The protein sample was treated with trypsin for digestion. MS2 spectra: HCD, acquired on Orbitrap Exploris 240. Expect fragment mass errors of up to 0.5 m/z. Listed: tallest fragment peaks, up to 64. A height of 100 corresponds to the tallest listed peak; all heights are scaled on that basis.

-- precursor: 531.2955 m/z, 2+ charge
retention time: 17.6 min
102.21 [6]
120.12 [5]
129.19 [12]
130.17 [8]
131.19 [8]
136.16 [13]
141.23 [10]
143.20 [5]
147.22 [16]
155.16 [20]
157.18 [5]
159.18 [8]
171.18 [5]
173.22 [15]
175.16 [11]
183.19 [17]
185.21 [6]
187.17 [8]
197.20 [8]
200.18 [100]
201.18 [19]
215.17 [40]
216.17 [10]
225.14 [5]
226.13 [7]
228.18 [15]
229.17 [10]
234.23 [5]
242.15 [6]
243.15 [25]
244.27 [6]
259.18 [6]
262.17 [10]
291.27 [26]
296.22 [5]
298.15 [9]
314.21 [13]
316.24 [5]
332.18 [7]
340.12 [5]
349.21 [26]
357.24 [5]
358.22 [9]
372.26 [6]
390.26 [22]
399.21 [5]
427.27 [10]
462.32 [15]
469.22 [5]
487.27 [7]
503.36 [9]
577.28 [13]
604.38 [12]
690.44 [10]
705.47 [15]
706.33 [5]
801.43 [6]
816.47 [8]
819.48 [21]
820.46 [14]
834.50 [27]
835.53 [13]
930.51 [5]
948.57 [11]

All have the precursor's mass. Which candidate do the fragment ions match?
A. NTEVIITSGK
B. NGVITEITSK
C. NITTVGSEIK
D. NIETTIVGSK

Choice D, NIETTIVGSK. The b and y ion matches total 3 for A, 4 for B, 4 for C and 10 for D.

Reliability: near certain, 99%
Labelled peaks: 200.18 -> a(2), 834.50 -> y(8), 291.27 -> y(3), 390.26 -> y(4), 147.22 -> y(1), 228.18 -> b(2), 705.47 -> y(7), 835.53 -> y(8) isotope, 604.38 -> y(6), 129.19 -> y(1)-H2O, 503.36 -> y(5), 816.47 -> y(8)-H2O, 372.26 -> y(4)-H2O, 234.23 -> y(2), 340.12 -> b(3)-NH3, 930.51 -> y(9)-NH3, 706.33 -> y(7) isotope, 357.24 -> b(3)